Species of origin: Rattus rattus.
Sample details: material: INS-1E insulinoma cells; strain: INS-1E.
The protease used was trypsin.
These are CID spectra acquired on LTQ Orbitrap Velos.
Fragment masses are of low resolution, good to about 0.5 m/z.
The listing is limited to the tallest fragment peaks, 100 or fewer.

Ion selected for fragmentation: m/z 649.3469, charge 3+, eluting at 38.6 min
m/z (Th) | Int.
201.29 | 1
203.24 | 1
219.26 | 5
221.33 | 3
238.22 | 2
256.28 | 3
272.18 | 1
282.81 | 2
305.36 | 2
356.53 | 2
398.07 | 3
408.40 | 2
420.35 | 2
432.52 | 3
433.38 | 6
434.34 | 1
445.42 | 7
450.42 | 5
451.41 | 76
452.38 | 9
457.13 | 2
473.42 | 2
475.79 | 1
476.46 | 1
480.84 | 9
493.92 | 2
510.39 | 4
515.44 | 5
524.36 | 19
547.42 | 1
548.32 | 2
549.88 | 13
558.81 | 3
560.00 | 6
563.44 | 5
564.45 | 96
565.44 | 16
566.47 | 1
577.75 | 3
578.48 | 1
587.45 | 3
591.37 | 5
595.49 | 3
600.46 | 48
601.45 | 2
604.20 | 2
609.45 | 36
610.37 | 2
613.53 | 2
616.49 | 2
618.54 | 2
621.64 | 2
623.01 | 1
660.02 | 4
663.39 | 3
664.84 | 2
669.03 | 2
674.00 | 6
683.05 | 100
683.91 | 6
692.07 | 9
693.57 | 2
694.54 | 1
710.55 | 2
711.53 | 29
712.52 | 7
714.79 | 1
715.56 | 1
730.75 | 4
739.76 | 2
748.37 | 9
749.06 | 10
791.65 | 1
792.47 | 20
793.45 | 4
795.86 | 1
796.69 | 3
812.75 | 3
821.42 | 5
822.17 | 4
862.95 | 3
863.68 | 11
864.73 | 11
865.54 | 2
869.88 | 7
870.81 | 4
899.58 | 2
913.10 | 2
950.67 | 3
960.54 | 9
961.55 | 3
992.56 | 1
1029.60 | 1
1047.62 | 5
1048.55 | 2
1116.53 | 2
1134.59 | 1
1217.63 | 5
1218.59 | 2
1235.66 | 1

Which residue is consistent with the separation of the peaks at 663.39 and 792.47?
The interval measures 129.08 and matches glutamate (E), residue mass 129.04.

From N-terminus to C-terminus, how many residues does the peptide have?
The peptide is 12 residues long.

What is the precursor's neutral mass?
That works out to 1945.019 Da: (m/z − 1.00728) × 3.

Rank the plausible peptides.
(+304.21)-QDDEPASSTFIK(+304.21)
Confidence: 99%

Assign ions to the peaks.
* 683.05 = b10-H2O++
* 564.45 = y2
* 451.41 = y1
* 609.45 = b9-H2O++
* 711.53 = y3
* 792.47 = b4
* 524.36 = b7++
* 565.44 = y2 isotope
* 692.07 = b10++
* 960.54 = b6
* 452.38 = y1 isotope
* 480.84 = b6++
* 748.37 = b11++ or y11-H2O++
* 712.52 = y3 isotope
* 1217.63 = b9-H2O
* 1047.62 = b7
* 450.42 = y5++
* 793.45 = b4 isotope
* 663.39 = b3
* 961.55 = b6 isotope
* 558.81 = b8-H2O++
* 618.54 = b9++
* 1048.55 = b7 isotope
* 1235.66 = b9